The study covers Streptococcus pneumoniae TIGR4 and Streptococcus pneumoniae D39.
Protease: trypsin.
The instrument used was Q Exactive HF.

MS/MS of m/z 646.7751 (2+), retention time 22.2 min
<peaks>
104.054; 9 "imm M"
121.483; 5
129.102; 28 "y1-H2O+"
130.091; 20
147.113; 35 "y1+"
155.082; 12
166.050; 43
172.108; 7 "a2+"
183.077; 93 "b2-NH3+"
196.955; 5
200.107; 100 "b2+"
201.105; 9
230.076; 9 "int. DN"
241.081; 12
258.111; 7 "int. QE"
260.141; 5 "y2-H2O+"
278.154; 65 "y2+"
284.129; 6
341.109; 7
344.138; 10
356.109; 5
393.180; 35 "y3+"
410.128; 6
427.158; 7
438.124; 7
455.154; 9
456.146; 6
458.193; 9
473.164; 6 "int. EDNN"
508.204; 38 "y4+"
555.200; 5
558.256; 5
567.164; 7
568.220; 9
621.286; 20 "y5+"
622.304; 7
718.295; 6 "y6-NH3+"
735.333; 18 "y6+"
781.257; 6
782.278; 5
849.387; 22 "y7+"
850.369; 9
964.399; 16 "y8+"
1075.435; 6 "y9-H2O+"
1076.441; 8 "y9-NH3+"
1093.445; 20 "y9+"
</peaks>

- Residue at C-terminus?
  K = lysine.

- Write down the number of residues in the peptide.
  11 residues.

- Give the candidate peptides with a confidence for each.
  AQEDNNLDDMK - 99%

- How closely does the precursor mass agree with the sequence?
  Error in ppm: +0.5 (calculated m/z 646.7748).

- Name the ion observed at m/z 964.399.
  For m/z 964.399, the assignment is y8+: the last 8 residues (DNNLDDMK), charge 1+.

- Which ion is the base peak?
  That's b2+ at m/z 200.107, in other words the first 2 residues (AQ), charge 1+.